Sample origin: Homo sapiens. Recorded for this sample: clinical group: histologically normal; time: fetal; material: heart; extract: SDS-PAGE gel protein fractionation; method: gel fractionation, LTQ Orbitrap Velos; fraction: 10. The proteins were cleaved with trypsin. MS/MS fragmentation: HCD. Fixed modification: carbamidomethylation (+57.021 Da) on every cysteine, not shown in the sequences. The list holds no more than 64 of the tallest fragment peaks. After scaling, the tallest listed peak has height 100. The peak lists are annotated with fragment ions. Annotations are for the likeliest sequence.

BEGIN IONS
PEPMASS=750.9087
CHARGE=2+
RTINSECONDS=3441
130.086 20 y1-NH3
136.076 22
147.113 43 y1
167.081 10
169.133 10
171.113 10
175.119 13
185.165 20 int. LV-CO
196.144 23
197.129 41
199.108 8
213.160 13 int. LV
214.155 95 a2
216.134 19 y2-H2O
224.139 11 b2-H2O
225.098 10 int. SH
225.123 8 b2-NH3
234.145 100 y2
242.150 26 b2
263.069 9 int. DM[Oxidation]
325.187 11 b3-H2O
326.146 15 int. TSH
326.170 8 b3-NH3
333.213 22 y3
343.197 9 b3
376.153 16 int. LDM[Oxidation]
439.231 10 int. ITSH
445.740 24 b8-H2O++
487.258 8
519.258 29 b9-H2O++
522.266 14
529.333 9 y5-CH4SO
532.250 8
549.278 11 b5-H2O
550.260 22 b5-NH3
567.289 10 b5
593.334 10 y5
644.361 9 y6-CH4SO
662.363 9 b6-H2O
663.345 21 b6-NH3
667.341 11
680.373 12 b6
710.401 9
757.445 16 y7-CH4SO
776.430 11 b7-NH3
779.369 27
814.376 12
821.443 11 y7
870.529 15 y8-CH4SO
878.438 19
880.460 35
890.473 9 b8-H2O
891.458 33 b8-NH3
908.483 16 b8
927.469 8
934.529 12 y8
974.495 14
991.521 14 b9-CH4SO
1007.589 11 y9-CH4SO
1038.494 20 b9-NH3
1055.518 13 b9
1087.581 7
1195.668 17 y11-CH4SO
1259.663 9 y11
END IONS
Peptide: QITSHLLDM[Oxidation]LVSK (99%)
Modified residues: oxidation on M9; Calculated mass: 1499.8018 Da; Precursor error: +0.7 ppm; Explained intensity: 73%; Cleavages seen: 9 of 12; From protein: Protein unc-45 homolog B (UNC45B, Q8IWX7); Measured neutral mass: 1499.803 Da; Order taken from the database: Q1-I2, S4-H5, L7-D8